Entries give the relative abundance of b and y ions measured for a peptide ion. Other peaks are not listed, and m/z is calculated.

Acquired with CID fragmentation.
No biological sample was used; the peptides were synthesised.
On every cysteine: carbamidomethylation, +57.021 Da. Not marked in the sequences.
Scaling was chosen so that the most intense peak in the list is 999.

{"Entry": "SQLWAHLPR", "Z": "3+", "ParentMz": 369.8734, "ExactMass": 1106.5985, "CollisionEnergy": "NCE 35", "peakList": [[216.098, 140, "b(2)"], [261.661, 20, "y(4) 2+"], [272.172, 20, "y(2)"], [297.180, 30, "y(5) 2+"], [329.182, 20, "b(3)"], [385.256, 20, "y(3)"], [390.219, 90, "y(6) 2+"], [446.761, 999, "y(7) 2+"], [510.791, 10, "y(8) 2+"], [522.315, 10, "y(4)"], [593.352, 20, "y(5)"]]}

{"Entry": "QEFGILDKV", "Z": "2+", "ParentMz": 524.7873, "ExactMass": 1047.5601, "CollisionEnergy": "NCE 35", "peakList": [[246.181, 80, "y(2)"], [258.108, 40, "b(2)"], [361.208, 240, "y(3)"], [396.237, 120, "y(7) 2+"], [466.248, 360, "b(8) 2+"], [474.292, 999, "y(4)"], [575.282, 40, "b(5)"], [587.376, 40, "y(5)"], [644.398, 160, "y(6)"], [791.466, 200, "y(7)"], [803.393, 80, "b(7)"]]}

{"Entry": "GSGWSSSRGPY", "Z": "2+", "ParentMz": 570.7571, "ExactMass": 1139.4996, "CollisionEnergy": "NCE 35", "peakList": [[279.134, 100, "y(2)"], [336.155, 150, "y(3)"], [388.162, 190, "b(4)"], [431.694, 20, "b(9) 2+"], [470.220, 120, "y(8) 2+"], [475.194, 100, "b(5)"], [480.220, 90, "b(10) 2+"], [492.257, 80, "y(4)"], [498.730, 190, "y(9) 2+"], [542.246, 30, "y(10) 2+"], [562.226, 190, "b(6)"], [579.289, 180, "y(5)"], [649.258, 10, "b(7)"], [666.321, 410, "y(6)"], [753.353, 999, "y(7)"], [805.359, 270, "b(8)"], [862.380, 160, "b(9)"], [939.432, 30, "y(8)"], [996.453, 40, "y(9)"]]}

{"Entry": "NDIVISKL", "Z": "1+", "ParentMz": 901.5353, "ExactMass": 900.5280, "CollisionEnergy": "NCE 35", "peakList": [[260.197, 30, "y(2)"], [343.161, 879, "b(3)"], [347.229, 130, "y(3)"], [442.230, 999, "b(4)"], [460.313, 350, "y(4)"], [555.314, 480, "b(5)"], [559.381, 220, "y(5)"], [642.346, 230, "b(6)"], [672.465, 390, "y(6)"], [770.441, 230, "b(7)"], [787.492, 50, "y(7)"]]}

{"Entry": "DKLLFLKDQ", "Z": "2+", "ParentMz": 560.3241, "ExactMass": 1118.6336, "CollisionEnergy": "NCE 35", "peakList": [[244.129, 220, "b(2)"], [262.103, 110, "y(2)"], [357.213, 240, "b(3)"], [390.198, 300, "y(3)"], [429.776, 20, "b(7) 2+"], [438.763, 10, "y(7) 2+"], [470.297, 160, "b(4)"], [487.289, 200, "b(8) 2+"], [503.282, 689, "y(4)"], [617.366, 170, "b(5)"], [650.351, 999, "y(5)"], [730.450, 200, "b(6)"], [763.435, 779, "y(6)"], [858.545, 170, "b(7)"], [876.519, 599, "y(7)"], [973.572, 210, "b(8)"]]}

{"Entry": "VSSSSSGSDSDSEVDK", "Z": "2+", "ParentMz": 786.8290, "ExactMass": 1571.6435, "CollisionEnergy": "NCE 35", "peakList": [[262.140, 120, "y(2)"], [274.140, 20, "b(3)"], [361.208, 180, "y(3)"], [448.204, 40, "b(5)"], [490.251, 90, "y(4)"], [491.204, 20, "y(9) 2+"], [519.715, 50, "y(10) 2+"], [535.236, 50, "b(6)"], [563.231, 30, "y(11) 2+"], [577.283, 260, "y(5)"], [592.257, 60, "b(7)"], [650.263, 140, "y(13) 2+"], [679.289, 50, "b(8)"], [692.310, 230, "y(6)"], [693.779, 819, "y(14) 2+"], [737.295, 490, "y(15) 2+"], [779.342, 310, "y(7)"], [881.348, 40, "b(10)"], [894.369, 430, "y(8)"], [981.401, 450, "y(9)"], [996.375, 160, "b(11)"], [1038.422, 999, "y(10)"], [1083.407, 40, "b(12)"], [1125.454, 839, "y(11)"], [1212.486, 589, "y(12)"], [1299.518, 190, "y(13)"], [1311.518, 190, "b(14)"], [1386.550, 130, "y(14)"], [1426.545, 130, "b(15)"]]}

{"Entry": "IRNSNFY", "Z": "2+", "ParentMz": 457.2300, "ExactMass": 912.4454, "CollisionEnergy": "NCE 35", "peakList": [[182.081, 460, "y(1)"], [270.192, 50, "b(2)"], [329.150, 230, "y(2)"], [366.693, 200, "b(6) 2+"], [384.235, 30, "b(3)"], [400.688, 110, "y(6) 2+"], [443.193, 30, "y(3)"], [471.267, 20, "b(4)"], [585.310, 280, "b(5)"], [644.267, 40, "y(5)"], [732.379, 999, "b(6)"]]}

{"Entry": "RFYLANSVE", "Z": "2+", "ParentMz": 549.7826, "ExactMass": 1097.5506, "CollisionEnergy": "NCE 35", "peakList": [[247.129, 60, "y(2)"], [304.177, 10, "b(2)"], [334.161, 30, "y(3)"], [426.722, 130, "b(7) 2+"], [448.204, 70, "y(4)"], [467.240, 999, "b(3)"], [476.256, 480, "b(8) 2+"], [519.241, 50, "y(5)"], [580.324, 80, "b(4)"], [632.325, 30, "y(6)"], [651.361, 110, "b(5)"], [765.404, 120, "b(6)"], [795.388, 10, "y(7)"], [852.436, 220, "b(7)"], [951.505, 539, "b(8)"]]}

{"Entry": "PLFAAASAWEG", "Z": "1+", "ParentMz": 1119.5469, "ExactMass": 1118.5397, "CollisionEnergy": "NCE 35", "peakList": [[358.213, 20, "b(3)"], [429.250, 40, "b(4)"], [500.287, 80, "b(5)"], [571.324, 200, "b(6)"], [658.356, 120, "b(7)"], [691.305, 20, "y(7)"], [729.393, 260, "b(8)"], [762.342, 30, "y(8)"], [909.410, 40, "y(9)"], [915.472, 579, "b(9)"], [1044.515, 999, "b(10)"]]}

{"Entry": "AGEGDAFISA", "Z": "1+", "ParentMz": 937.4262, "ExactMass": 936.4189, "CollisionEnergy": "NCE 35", "peakList": [[430.157, 80, "b(5)"], [501.194, 60, "b(6)"], [508.277, 10, "y(5)"], [648.262, 290, "b(7)"], [680.325, 20, "y(7)"], [761.346, 999, "b(8)"], [809.368, 20, "y(8)"], [848.378, 310, "b(9)"], [866.389, 30, "y(9)"]]}

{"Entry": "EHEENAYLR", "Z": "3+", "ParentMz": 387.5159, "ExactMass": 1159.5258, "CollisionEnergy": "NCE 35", "peakList": [[175.119, 80, "y(1)"], [226.137, 190, "y(3) 2+"], [261.655, 90, "y(4) 2+"], [267.109, 10, "b(2)"], [288.203, 729, "y(2)"], [318.677, 50, "y(5) 2+"], [320.122, 110, "b(5) 2+"], [355.641, 569, "b(6) 2+"], [437.172, 130, "b(7) 2+"], [451.266, 999, "y(3)"], [493.714, 60, "b(8) 2+"], [516.249, 10, "y(8) 2+"], [522.303, 110, "y(4)"], [525.194, 30, "b(4)"], [639.237, 80, "b(5)"], [710.274, 100, "b(6)"]]}

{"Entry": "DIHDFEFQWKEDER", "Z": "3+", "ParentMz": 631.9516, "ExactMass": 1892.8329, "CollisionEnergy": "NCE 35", "peakList": [[304.162, 819, "y(2)"], [338.667, 16, "y(5) 2+"], [366.177, 115, "b(3)"], [419.188, 33, "y(3)"], [431.706, 33, "y(6) 2+"], [481.204, 82, "b(4)"], [548.231, 115, "y(4)"], [569.270, 197, "y(8) 2+"], [676.326, 82, "y(5)"], [707.325, 229, "y(10) 2+"], [738.333, 131, "b(11) 2+"], [757.315, 147, "b(6)"], [764.839, 655, "y(11) 2+"], [795.847, 999, "b(12) 2+"], [833.368, 426, "y(12) 2+"], [860.368, 33, "b(13) 2+"], [862.405, 98, "y(6)"], [904.384, 49, "b(7)"], [1032.442, 98, "b(8)"], [1218.521, 82, "b(9)"]]}

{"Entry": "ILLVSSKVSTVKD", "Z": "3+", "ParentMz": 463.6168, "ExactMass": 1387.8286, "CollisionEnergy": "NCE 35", "peakList": [[227.175, 160, "b(2)"], [262.140, 20, "y(2)"], [340.259, 40, "b(3)"], [371.247, 20, "b(7) 2+"], [388.729, 10, "y(7) 2+"], [420.781, 30, "b(8) 2+"], [432.245, 50, "y(8) 2+"], [439.328, 30, "b(4)"], [475.761, 110, "y(9) 2+"], [514.821, 20, "b(10) 2+"], [525.295, 160, "y(10) 2+"], [526.360, 120, "b(5)"], [549.288, 40, "y(5)"], [564.355, 20, "b(11) 2+"], [581.838, 999, "y(11) 2+"], [628.403, 40, "b(12) 2+"], [638.380, 210, "y(12) 2+"], [648.356, 10, "y(6)"], [741.487, 10, "b(7)"]]}